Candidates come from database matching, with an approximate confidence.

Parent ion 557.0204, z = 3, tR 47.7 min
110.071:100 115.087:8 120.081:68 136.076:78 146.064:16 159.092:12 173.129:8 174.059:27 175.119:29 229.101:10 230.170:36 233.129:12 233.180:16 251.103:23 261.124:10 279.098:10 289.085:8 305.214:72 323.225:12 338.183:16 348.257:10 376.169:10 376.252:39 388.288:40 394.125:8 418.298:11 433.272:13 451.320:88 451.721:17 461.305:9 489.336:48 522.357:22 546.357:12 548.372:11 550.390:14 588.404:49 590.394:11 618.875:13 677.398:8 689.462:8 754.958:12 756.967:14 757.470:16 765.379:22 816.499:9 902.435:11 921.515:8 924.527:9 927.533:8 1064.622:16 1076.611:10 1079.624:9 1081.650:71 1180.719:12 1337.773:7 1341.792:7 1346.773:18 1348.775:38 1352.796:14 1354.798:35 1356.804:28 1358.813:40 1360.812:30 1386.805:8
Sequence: (+304.21)-ALVPMFVRK(+304.21) [99%]
PTMs: a TMTpro tag on the N-terminus and a TMTpro tag on K9
Formula: C66[13C]14H135N15[15N]4O16S
Calculated mass: 1668.0406 Da
Error: -0.7 ppm
Share of listed intensity explained: 35%
Bond coverage: 5 of 8
Source protein: NADPH--cytochrome P450 reductase (POR, P16435)
Observed mass: 1668.039 Da
Fragment annotation: 120.081 is imm(F); 305.214 is tag ion; 348.257 is a1; 376.169 is internal-PMF; 376.252 is b1; 451.320 is y1; 489.336 is b2; 588.404 is b3; 590.394 is y2-NH3; 689.462 is y3-NH3; 816.499 is b5; 1064.622 is y6-NH3; 1081.650 is y6; 1180.719 is y7

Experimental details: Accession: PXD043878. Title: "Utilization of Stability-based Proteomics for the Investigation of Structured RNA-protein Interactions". The sample material stems from Homo sapiens. Experimental condition: strain: LNCaP; material: nuclear lysate. Protein digestion was performed with trypsin. Mass spectrometer Orbitrap Exploris 480, fragmentation HCD.